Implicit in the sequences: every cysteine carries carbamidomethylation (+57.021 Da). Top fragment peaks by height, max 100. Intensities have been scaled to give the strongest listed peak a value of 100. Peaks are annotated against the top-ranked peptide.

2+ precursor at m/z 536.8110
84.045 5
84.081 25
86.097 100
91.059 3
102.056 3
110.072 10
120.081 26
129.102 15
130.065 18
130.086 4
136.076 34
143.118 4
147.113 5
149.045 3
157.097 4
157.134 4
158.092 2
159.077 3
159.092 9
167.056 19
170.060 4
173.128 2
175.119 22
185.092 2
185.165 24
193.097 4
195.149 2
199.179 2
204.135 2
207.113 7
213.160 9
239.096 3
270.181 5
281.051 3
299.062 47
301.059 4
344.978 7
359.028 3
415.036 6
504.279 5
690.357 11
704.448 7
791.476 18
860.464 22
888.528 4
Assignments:
m/z 84.045: imm E-H2O
m/z 86.097: imm L/I
m/z 102.056: imm E
m/z 158.092: y1-NH3+
m/z 159.092: imm W
m/z 175.119: y1+
m/z 185.165: a2+
m/z 195.149: b2-H2O+
m/z 213.160: b2+
m/z 270.181: b3+
m/z 504.279: y4+
m/z 690.357: y5+
m/z 860.464: y7+
ID: VLGLWETVR
Confidence in the match: 0.99
PTMs: none
Calculated mass: 1071.6077 Da
Matched intensity: 42%
Measured neutral mass: 1071.607 Da
Order not fixed by the main ion series: V1-L2, E6-V8

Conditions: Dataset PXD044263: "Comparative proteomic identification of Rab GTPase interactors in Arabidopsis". The material is from Arabidopsis thaliana. Sample details: strain: Col-0; material: roots; treatment: naphthyl acetic acid; dose: 5 µM; time: 3 days after treatment (17 days growth); medium: 0.3x Murashige and Skoog, 1% sucrose, liquid; extract: anti-GFP co-immunoprecipitation of crosslinked microsomes. Peptides were produced with trypsin as the protease. For these measurements the instrument was Q Exactive.